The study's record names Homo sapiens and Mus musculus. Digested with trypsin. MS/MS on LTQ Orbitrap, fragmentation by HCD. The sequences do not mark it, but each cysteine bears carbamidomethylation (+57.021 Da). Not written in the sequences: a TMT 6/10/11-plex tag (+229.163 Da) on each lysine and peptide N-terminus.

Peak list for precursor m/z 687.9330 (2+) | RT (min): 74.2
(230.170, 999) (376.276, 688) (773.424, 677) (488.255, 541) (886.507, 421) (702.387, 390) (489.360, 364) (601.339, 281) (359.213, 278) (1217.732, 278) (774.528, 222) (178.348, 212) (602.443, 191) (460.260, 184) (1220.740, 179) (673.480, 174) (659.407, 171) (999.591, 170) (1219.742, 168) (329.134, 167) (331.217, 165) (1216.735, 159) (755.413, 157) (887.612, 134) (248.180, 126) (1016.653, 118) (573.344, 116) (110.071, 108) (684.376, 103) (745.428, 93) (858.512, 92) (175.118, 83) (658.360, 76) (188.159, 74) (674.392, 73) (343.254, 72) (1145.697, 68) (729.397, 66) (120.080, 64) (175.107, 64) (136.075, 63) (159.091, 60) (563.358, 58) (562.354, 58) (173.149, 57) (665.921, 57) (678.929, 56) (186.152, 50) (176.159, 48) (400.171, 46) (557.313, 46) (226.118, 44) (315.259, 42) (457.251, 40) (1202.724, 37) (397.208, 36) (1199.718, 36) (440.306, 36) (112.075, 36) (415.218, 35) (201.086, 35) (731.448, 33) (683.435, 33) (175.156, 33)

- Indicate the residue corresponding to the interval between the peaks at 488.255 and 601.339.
  Observed 113.084, residue mass 113.084, matched to leucine or isoleucine (L/I).

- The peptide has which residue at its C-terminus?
  K, that is, lysine.

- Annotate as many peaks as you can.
  230.170: cleaved tag
376.276: y1+
773.424: b5+
488.255: b2+
886.507: b6+
702.387: b4+
489.360: y2+
601.339: b3+
359.213: b1+
774.528: y5+
602.443: y3+
460.260: a2+
673.480: y4+
999.591: b7+
331.217: a1+
755.413: b5-H2O+
887.612: y6+
1016.653: y7+
573.344: a3+
684.376: b4-H2O+
745.428: a5+
858.512: a6+
674.392: a4+
678.929: precursor-H2O++
415.218: int(ELTA)

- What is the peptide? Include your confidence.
  EELTAILK
ID confidence: 0.99